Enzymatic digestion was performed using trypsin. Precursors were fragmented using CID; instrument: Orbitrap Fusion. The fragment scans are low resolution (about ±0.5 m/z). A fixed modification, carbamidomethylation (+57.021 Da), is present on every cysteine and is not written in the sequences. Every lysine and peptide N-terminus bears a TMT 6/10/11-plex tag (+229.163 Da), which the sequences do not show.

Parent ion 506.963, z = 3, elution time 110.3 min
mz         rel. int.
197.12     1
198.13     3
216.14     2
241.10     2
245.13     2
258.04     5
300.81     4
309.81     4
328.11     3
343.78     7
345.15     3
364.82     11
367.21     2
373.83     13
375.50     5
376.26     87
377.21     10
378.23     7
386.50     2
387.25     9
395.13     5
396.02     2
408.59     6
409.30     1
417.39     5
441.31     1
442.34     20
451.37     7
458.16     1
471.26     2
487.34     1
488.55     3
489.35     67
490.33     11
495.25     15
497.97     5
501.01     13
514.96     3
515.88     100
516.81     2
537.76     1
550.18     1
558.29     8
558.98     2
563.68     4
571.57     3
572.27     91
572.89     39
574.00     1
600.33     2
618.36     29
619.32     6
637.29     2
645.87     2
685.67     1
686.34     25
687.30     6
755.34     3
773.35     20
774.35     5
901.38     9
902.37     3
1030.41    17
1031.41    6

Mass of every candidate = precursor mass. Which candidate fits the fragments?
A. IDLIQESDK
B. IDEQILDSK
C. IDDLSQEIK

The answer is IDDLSQEIK, option C. Matching b and y ions: 3 for A, 2 for B and 13 for C.

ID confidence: 0.99
Peak labels: 376.26 is y1; 489.35 is y2; 618.36 is y3; 309.81 is y3^2; 373.83 is y4^2; 417.39 is y5^2; 686.34 is b4; 343.78 is b4^2; 773.35 is b5; 387.25 is b5^2; 901.38 is b6; 451.37 is b6^2; 1030.41 is b7; 515.88 is b7^2; 572.27 is b8^2; 364.82 is y4-H2O^2; 755.34 is b5-H2O; 442.34 is b6-H2O^2; 501.01 is parent-H2O^3; 377.21 is y1+i; 490.33 is y2+i; 619.32 is y3+i; 687.30 is b4+i; 774.35 is b5+i; 902.37 is b6+i; 1031.41 is b7+i